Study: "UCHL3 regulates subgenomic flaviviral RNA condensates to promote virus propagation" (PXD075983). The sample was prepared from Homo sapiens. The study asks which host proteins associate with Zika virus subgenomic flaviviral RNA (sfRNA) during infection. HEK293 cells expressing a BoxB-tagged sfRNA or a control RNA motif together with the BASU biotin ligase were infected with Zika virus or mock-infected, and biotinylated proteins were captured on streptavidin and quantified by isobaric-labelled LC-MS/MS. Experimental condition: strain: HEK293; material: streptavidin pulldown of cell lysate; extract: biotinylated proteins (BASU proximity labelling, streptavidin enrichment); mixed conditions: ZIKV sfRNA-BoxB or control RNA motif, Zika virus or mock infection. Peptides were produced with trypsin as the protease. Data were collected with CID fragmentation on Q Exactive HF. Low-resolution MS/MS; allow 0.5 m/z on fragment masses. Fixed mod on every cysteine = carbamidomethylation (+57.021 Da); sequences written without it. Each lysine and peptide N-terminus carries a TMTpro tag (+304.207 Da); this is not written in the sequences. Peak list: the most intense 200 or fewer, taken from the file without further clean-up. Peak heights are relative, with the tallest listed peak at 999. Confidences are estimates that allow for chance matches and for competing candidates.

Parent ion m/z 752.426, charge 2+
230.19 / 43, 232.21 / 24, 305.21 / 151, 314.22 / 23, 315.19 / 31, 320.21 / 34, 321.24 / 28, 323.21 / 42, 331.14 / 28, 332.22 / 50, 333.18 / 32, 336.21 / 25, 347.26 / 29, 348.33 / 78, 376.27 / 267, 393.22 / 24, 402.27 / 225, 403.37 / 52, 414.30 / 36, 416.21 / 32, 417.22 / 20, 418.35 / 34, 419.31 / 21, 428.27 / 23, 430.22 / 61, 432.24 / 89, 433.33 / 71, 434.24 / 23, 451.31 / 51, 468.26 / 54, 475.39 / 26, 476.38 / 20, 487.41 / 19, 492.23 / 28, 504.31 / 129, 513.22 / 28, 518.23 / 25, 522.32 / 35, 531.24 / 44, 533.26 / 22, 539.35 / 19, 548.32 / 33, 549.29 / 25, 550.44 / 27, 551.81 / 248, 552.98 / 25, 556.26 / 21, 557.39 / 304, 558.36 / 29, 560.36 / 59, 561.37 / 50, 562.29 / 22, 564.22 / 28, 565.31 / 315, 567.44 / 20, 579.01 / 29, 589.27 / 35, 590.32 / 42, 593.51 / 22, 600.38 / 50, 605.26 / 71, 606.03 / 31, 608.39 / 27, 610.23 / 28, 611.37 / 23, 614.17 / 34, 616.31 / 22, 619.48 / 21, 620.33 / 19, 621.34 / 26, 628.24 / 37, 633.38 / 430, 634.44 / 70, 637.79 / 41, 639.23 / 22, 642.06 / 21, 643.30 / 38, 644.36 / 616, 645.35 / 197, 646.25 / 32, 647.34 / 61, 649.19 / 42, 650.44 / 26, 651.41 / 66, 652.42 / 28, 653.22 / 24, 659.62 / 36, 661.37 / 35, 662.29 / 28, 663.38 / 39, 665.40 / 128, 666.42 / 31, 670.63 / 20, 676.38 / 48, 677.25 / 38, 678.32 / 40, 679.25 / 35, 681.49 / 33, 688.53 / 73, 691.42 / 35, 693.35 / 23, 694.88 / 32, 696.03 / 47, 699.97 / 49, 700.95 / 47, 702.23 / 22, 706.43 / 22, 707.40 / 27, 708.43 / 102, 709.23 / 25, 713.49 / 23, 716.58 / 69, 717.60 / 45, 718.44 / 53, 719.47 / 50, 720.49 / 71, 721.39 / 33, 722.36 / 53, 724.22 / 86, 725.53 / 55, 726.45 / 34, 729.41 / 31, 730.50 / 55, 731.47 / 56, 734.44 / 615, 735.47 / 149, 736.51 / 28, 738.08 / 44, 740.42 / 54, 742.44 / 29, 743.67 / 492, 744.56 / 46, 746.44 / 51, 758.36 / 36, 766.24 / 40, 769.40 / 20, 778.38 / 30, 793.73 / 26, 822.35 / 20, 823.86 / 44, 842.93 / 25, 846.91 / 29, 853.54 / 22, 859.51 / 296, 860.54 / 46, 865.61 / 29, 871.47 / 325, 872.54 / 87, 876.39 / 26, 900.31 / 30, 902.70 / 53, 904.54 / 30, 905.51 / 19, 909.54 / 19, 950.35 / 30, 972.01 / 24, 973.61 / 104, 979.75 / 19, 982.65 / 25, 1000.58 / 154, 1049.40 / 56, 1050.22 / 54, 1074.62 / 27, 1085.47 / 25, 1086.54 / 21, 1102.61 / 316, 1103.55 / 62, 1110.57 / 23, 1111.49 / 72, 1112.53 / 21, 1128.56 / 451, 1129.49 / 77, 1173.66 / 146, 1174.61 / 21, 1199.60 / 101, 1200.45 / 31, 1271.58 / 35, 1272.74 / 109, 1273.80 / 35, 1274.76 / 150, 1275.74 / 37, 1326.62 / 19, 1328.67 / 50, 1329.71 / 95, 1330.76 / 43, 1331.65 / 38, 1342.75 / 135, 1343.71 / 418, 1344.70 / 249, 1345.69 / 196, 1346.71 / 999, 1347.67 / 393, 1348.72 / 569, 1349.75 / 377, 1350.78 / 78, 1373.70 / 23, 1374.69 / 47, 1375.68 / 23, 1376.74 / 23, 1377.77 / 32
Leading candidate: AQELLNEAVGR [0.99]
Chemical formula: C58[13C]7H111N17[15N]2O21 | Share of listed intensity explained: 28% | Backbone bonds with an ion: 10 of 10 | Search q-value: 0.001 | Protein: Separin (ESPL1, Q14674) | Species: Homo sapiens
Peaks accounted for: 232.21 = y2 | 331.14 = y3 | 376.27 = b1 | 402.27 = y4 | 403.37 = y4 isotope | 504.31 = b2 | 616.31 = b3-NH3 | 633.38 = b3 | 634.44 = b3 isotope | 645.35 = y6 | 646.25 = y6 isotope | 718.44 = a4 | 729.41 = b4-NH3 | 740.42 = y7-H2O | 743.67 = p-H2O++ | 746.44 = b4 | 853.54 = y8-H2O | 859.51 = b5 | 860.54 = b5 isotope | 871.47 = y8 | 872.54 = y8 isotope | 973.61 = b6 | 1000.58 = y9 | 1102.61 = b7 | 1103.55 = b7 isotope | 1110.57 = y10-H2O | 1128.56 = y10 | 1129.49 = y10 isotope | 1173.66 = b8 | 1174.61 = b8 isotope | 1272.74 = b9 | 1273.80 = b9 isotope | 1329.71 = b10 | 1330.76 = b10 isotope